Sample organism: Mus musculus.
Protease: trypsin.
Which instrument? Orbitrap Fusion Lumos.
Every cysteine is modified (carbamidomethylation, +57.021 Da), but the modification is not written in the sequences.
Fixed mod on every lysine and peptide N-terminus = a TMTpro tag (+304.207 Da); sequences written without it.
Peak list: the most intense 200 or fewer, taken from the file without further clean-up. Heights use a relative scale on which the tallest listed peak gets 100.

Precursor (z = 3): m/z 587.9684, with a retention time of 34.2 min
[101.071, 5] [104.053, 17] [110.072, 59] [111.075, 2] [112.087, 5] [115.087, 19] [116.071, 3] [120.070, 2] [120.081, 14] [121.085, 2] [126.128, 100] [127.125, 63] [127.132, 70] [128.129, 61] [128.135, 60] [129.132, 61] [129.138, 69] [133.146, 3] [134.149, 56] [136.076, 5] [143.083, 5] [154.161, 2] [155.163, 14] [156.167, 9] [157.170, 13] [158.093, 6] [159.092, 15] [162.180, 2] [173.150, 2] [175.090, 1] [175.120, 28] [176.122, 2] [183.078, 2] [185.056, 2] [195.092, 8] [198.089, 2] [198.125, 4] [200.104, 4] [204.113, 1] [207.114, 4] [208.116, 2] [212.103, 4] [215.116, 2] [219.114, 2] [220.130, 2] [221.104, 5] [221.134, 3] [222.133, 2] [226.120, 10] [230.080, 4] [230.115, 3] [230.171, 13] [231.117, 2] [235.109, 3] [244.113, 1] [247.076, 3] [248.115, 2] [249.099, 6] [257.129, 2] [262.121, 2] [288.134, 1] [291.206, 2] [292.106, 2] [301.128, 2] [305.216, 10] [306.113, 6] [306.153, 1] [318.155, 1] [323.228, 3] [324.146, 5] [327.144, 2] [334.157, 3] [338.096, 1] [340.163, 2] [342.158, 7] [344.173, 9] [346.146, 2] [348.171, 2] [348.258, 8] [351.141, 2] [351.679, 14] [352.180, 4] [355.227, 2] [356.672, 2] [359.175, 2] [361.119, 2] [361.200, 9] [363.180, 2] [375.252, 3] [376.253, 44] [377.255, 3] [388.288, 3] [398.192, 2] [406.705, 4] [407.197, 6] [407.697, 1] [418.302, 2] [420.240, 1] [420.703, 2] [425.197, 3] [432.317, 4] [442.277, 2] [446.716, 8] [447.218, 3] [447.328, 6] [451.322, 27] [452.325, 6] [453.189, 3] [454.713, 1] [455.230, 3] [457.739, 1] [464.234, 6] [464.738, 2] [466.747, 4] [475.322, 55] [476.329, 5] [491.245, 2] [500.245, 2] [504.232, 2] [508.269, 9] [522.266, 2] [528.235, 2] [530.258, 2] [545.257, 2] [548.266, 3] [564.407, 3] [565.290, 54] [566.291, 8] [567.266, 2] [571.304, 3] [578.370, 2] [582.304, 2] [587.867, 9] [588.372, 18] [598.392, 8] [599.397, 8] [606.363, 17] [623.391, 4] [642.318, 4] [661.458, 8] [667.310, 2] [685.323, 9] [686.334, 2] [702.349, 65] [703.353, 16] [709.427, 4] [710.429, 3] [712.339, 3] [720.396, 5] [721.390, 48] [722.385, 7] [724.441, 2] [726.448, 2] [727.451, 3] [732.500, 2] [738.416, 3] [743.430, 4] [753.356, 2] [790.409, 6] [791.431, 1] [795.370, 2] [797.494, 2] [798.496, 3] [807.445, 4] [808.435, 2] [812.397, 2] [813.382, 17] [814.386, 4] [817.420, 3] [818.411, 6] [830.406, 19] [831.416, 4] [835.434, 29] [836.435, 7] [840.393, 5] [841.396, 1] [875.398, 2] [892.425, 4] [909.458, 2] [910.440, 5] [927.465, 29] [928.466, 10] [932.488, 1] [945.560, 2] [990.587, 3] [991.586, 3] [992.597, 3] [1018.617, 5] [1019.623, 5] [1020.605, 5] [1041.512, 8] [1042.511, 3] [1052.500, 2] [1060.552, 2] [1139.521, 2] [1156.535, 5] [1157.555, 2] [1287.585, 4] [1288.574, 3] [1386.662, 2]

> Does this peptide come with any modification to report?
No, none.

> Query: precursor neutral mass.
1760.883 Da, the result of (m/z minus 1.00728) times 3.

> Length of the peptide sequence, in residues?
12 residues long.

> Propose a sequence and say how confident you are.
AVMDNPQHGFWR (0.99)

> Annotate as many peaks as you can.
101.071 immonium Q, 104.053 immonium M, 110.072 immonium H, 111.075 immonium H iso1, 112.087 immonium R-NH3, 120.081 immonium F, 121.085 immonium F iso1, 126.128 reporter ion, 127.125 reporter ion, 127.132 reporter ion, 128.129 reporter ion, 128.135 reporter ion, 129.132 reporter ion, 129.138 reporter ion, 133.146 reporter ion, 134.149 reporter ion, 158.093 y_1-NH3, 159.092 immonium W, 175.120 y_1, 176.122 y_1 iso1, 198.125 internal PQ-CO, 212.103 internal NP, 226.120 internal PQ, 230.080 internal DN, 231.117 internal VM, 247.076 internal MD, 305.216 whole tag, 334.157 internal FW, 340.163 internal NPQ, 342.158 internal HGF, 344.173 y_2-NH3, 346.146 internal VMD, 348.258 a_1, 351.679 y_5++, 352.180 y_5++ iso1, 361.119 internal MDN, 361.200 y_2, 363.180 internal PQH, 376.253 b_1, 377.255 b_1 iso1, 407.197 y_6-NH3++, 407.697 y_6-NH3++ iso1, 447.328 a_2, 464.234 y_7++, 464.738 y_7++ iso1, 475.322 b_2, 476.329 b_2 iso1, 491.245 y_3-NH3, 508.269 y_3, 528.235 internal HGFW, 548.266 y_4-NH3, 565.290 y_4, 566.291 y_4 iso1, 567.266 internal PQHGF, 578.370 a_3, 606.363 b_3, 685.323 y_5-NH3, 702.349 y_5, 703.353 y_5 iso1, 721.390 b_4, 807.445 a_5, 813.382 y_6-NH3, 814.386 y_6-NH3 iso1, 817.420 b_5-H2O, 818.411 b_5-NH3, 830.406 y_6, 831.416 y_6 iso1, 835.434 b_5, 836.435 b_5 iso1, 910.440 y_7-NH3, 927.465 y_7, 928.466 y_7 iso1, 932.488 b_6, 1041.512 y_8, 1042.511 y_8 iso1, 1060.552 b_7, 1156.535 y_9, 1287.585 y_10

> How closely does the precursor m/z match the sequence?
m/z calculated: 587.9653. Resulting error: +5.2 ppm.

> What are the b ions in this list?
b1, b2, b3, b4, b5, b6 and b7.

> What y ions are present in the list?
y1, y2, y3, y4, y5, y6, y7, y8, y9 and y10.